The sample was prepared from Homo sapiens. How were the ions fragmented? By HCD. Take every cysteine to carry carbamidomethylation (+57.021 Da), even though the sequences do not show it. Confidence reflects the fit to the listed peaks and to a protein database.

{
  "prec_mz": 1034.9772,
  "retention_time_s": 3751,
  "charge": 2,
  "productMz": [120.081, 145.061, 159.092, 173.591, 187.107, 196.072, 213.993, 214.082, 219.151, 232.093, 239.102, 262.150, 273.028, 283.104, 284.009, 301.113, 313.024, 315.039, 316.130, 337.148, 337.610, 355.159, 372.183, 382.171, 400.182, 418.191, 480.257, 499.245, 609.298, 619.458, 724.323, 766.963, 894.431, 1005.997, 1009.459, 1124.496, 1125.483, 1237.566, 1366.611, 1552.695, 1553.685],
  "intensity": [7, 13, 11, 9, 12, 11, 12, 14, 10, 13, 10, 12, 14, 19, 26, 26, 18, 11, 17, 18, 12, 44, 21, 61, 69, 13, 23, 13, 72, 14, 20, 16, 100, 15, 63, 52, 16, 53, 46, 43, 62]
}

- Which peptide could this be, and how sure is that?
  SGSSVVWELDDGLDEAFSR [0.99]

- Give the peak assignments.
  - 120.08: Imm-F
- 145.06: b2
- 159.09: Imm-W
- 187.11: int(SV)
- 214.08: b3-H2O
- 232.09: b3
- 262.15: y2
- 301.11: b4-H2O
- 316.13: int(WE)
- 400.18: b5-H2O
- 418.19: b5
- 480.26: y4
- 499.25: b6-H2O
- 609.30: y5
- 724.32: y6
- 894.43: y8
- 1009.46: y9
- 1124.50: y10
- 1237.57: y11
- 1366.61: y12
- 1552.70: y13